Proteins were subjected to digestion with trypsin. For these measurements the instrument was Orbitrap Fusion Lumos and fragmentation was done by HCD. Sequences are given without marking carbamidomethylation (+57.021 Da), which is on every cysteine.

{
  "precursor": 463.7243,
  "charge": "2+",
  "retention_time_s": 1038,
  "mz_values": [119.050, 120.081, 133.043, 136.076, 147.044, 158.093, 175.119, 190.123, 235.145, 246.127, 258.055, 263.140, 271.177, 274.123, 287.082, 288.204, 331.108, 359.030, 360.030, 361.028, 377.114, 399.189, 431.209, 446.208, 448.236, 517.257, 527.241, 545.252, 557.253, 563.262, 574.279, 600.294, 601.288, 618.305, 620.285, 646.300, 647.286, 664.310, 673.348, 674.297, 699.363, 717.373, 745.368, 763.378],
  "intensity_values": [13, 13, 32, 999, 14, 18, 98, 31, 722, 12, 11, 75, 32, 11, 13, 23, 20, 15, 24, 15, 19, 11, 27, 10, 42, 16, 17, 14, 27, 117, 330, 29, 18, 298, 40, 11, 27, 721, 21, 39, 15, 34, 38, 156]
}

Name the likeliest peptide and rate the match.
1. YVTS(fo)CLR, 90%

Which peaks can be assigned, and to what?
133.043 (imm(C(cam))) | 136.076 (imm(Y)) | 158.093 (y1-17) | 175.119 (y1) | 235.145 (a2) | 246.127 (internal CL-28) | 263.140 (b2) | 271.177 (y2-17) | 274.123 (internal CL) | 288.204 (y2) | 377.114 (internal TS(fo)C) | 431.209 (y3-17) | 448.236 (y3) | 545.252 (y4-18) | 563.262 (y4) | 646.300 (y5-18) | 647.286 (y5-17) | 664.310 (y5) | 745.368 (y6-18) | 763.378 (y6)

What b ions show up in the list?
b2.

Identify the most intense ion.
Peak m/z 136.076 -> imm(Y): the immonium ion of tyrosine.

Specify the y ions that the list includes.
y1, y2, y3, y4, y5 and y6.

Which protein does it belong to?
Bromodomain-containing protein 4 (BRD4, O60885), residues 670 to 676.